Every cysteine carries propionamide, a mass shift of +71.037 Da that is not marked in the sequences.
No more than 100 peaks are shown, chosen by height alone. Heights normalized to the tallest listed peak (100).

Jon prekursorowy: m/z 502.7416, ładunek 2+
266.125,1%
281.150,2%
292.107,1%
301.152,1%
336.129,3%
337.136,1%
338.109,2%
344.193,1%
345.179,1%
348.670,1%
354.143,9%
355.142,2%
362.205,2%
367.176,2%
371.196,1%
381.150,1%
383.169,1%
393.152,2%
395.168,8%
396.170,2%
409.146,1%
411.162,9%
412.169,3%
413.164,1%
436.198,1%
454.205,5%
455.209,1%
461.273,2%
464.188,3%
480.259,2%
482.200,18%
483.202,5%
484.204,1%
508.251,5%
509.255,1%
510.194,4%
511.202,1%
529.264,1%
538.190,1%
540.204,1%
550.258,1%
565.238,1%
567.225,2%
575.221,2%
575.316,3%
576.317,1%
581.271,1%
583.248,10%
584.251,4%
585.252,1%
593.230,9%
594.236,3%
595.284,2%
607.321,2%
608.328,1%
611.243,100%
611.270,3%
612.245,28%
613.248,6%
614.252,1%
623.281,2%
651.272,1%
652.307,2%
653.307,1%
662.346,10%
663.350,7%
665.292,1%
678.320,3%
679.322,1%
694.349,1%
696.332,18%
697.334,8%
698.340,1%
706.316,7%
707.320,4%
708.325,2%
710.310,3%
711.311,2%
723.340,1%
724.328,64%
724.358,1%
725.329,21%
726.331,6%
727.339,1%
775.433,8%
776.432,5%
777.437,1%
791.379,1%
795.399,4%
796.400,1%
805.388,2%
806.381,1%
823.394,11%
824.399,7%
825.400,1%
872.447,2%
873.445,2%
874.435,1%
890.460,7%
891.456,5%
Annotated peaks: int. HGA at 266.125 | y2 at 281.150 | b3-18 at 336.129 | b3-18 isotope at 337.136 | b3 at 354.143 | int. GAEI at 371.196 | int. DHGA at 381.150 | a4 at 383.169 | b4-18 at 393.152 | int. HGAE at 395.168 | int. HGAE isotope at 396.170 | b4 at 411.162 | b4 isotope at 412.169 | a5 at 454.205 | a5 isotope at 455.209 | b5-18 at 464.188 | b5 at 482.200 | b5 isotope at 483.202 | b5 2nd isotope at 484.204 | a6 at 583.248 | a6 isotope at 584.251 | a6 2nd isotope at 585.252 | b6-18 at 593.230 | b6-18 isotope at 594.236 | b6 at 611.243 | b6 isotope at 612.245 | b6 2nd isotope at 613.248 | b6 3rd isotope at 614.252 | a7 at 696.332 | a7 isotope at 697.334 | a7 2nd isotope at 698.340 | b7-18 at 706.316 | b7-18 isotope at 707.320 | b7-18 2nd isotope at 708.325 | b7 at 724.328 | b7 isotope at 725.329 | b7 2nd isotope at 726.331 | b7 3rd isotope at 727.339 | a8 at 795.399 | a8 isotope at 796.400 | b8-18 at 805.388 | b8 at 823.394 | b8 isotope at 824.399 | b8 2nd isotope at 825.400
Proposed sequence: TDHGAEIVY (prob. 99%)
Formula: C44H65N11O16 | Precursor error: +7.5 ppm | Bonds covered: 6 of 8 | Protein: Microtubule-associated protein tau (MAPT, P10636) | Protein positions: 703-711 | Neutral mass: 1003.469 Da | Stretches of unproven order: T1-H3

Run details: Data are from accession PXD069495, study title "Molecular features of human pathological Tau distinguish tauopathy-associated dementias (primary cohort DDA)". Organism: Homo sapiens. Experimental condition: material: cerebral cortex; clinical group: Alzheimer disease; extract: sarkosyl-insoluble fraction. Proteins were subjected to digestion with trypsin. Instrument for these spectra: timsTOF Pro.